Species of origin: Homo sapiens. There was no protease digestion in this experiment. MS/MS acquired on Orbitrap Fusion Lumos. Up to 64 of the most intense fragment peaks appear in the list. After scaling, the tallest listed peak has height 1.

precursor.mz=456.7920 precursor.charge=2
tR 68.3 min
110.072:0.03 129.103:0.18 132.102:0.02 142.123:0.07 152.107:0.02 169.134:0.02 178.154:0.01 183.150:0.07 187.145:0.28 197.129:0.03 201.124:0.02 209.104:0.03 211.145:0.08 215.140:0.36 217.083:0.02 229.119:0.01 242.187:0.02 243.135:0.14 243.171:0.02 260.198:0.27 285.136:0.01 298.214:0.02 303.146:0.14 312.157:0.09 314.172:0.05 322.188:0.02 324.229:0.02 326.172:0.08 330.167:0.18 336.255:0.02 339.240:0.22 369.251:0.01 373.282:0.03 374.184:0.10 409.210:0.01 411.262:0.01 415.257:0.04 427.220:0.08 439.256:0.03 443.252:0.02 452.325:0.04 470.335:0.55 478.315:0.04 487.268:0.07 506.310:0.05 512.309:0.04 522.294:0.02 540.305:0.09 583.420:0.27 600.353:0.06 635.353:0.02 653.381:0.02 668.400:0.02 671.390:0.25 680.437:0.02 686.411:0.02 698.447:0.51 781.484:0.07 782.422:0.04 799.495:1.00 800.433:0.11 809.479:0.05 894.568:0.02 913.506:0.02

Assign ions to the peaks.
132.102 is y1, 260.198 is y2, 373.282 is y3, 470.335 is y4, 583.420 is y5, 698.447 is y6, 799.495 is y7, 215.140 is b2, 330.167 is b3, 443.252 is b4, 540.305 is b5, 781.484 is b7, 242.187 is y2-H2O, 243.171 is y2-NH3, 452.325 is y4-H2O, 680.437 is y6-H2O, 197.129 is b2-H2O, 312.157 is b3-H2O, 522.294 is b5-H2O, 187.145 is a2, 415.257 is a4, 512.309 is a5, 183.150 is internal LP-CO, 201.124 is internal DL-CO, 211.145 is internal LP, 217.083 is internal TD, 229.119 is internal DL, 324.229 is internal LPI, 326.172 is internal DLP, 339.240 is internal PIK, 427.220 is internal TDLP, 439.256 is internal DLPI

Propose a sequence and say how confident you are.
ITDLPIKL
Match probability: 0.99
Lower-ranked matches: none
Apparently also in the isolation window: LEAIAHFL [z=2] - 243.135 is b2, 314.172 is b3, 487.268 is y4, 600.353 is y5, 635.353 is b6, 671.390 is y6, 782.422 is b7, 800.433 is y7